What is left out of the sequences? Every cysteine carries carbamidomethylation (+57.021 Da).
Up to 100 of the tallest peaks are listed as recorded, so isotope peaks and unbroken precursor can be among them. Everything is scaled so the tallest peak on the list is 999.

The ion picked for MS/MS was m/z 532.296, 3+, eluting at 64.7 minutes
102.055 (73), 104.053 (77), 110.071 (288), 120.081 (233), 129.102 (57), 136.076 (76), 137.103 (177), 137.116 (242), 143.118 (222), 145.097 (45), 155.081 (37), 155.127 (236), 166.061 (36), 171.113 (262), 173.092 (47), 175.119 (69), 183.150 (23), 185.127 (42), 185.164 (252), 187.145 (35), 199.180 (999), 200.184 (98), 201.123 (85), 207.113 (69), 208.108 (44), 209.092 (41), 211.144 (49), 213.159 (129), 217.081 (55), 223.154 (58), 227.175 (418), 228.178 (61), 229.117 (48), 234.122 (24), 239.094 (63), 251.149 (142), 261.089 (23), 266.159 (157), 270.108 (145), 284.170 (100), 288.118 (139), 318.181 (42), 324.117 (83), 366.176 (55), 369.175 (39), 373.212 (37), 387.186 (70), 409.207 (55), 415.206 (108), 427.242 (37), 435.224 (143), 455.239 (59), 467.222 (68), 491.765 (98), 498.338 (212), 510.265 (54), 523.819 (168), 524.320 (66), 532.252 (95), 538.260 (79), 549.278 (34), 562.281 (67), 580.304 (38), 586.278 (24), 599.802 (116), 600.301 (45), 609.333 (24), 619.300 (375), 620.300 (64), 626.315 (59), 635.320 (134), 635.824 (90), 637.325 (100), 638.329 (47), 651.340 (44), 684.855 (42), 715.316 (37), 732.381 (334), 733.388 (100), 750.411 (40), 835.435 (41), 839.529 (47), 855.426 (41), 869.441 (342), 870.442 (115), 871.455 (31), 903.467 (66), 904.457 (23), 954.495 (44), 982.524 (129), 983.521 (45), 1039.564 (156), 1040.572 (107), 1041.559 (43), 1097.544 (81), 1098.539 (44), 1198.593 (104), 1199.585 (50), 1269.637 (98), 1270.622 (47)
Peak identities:
  155.127 y1+
  284.170 y2+
  415.206 y3+
  208.108 y3++
  562.281 y4+
  619.300 y5+
  732.381 y6+
  869.441 y7+
  435.224 y7++
  982.524 y8+
  491.765 y8++
  1097.544 y9+
  549.278 y9++
  1198.593 y10+
  599.802 y10++
  1269.637 y11+
  635.320 y11++
  684.855 y12++
  227.175 b2+
  137.116 y1-H2O+
  266.159 y2-H2O+
  626.315 y11-H2O++
  199.180 a2+
  143.118 int(VA-CO)
  145.097 int(AT-CO)
  155.081 int(AT-H2O)
  171.113 int(VA)
  173.092 int(AT)
  185.164 int(LV-CO)
  201.123 int(DI-CO)
  213.159 int(LV)
  217.081 int(TD)
  223.154 int(IH-CO)
  229.117 int(DI)
  251.149 int(IH)
  261.089 int(ME)
  270.108 int(ATD-H2O)
  288.118 int(ATD)
  318.181 int(LGF)
  366.176 int(DIH)
  387.186 int(VATD)
  455.239 int(HLGF)
  467.222 int(TDIH)
  102.055 immonium E
  104.053 immonium M
  110.071 immonium H
  120.081 immonium F
  200.184 a2+ M+1
  228.178 b2+ M+1
  600.301 y10++ M+1
  620.300 y5+ M+1
  635.824 y11++ M+1
  733.388 y6+ M+1
  870.442 y7+ M+1
  983.521 y8+ M+1
  1098.539 y9+ M+1
Match: ILVATDIHLGFMEK[+8.0142]
P(correct): 99%
Modified residues: a heavy SILAC label on K14
Molecular formula: C67[13C]6H119N15[15N]2O20S
Calculated mass: 1593.8680 Da
Explained intensity: 74%
Bond coverage: 12 of 13
From protein: Double-strand break repair protein MRE11 (MRE11, P49959)
Species: Homo sapiens

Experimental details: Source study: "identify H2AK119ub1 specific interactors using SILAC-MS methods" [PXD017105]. organism=Homo sapiens. Protease for the digest: trypsin. Fragmentation was carried out by HCD, with Q Exactive as the instrument.